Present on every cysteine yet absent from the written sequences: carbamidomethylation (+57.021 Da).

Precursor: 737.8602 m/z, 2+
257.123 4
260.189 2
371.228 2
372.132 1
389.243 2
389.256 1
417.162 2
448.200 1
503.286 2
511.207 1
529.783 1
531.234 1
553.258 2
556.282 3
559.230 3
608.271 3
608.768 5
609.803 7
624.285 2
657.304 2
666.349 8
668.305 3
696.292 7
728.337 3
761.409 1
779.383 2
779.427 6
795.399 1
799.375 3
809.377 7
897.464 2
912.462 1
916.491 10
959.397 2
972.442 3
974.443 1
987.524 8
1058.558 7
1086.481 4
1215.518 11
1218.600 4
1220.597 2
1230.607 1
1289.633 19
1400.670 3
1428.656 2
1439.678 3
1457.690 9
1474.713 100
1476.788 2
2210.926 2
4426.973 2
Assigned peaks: 389.243 y3, 503.286 y4, 666.349 y5, 779.427 y6, 916.491 y7, 987.524 y8, 1058.558 y9, 529.783 y9²⁺, 1218.600 y10, 609.803 y10²⁺, 1289.633 y11, 257.123 b3, 417.162 b4, 559.230 b6, 696.292 b7, 809.377 b8, 972.442 b9, 1086.481 b10, 1215.518 b11, 608.271 b11²⁺, 371.228 y3-H2O, 761.409 y6-H2O, 1400.670 y12-NH3, 531.234 a6, 1474.713 p
Assignment: GQACAAHIYNEIK - 99%
Mods: only the fixed ones
Calculated mass: 1473.7034 Da
Mass error: +1.6 ppm
Intensity explained: 79%
Cleavages seen: 10 of 12
From protein: S-adenosyl-L-homocysteine hydrolase NAD binding domain-containing protein (EDS130_LOCUS7014, A0A813TLI8)
Precursor neutral mass: 1473.706 Da
Residues the ladder does not order: G1-Q2, I12-K13

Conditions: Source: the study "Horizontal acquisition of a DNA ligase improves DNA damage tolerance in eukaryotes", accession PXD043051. Species of origin: Adineta vaga. Enzyme used for proteolysis: trypsin. Spectra were acquired on timsTOF Pro.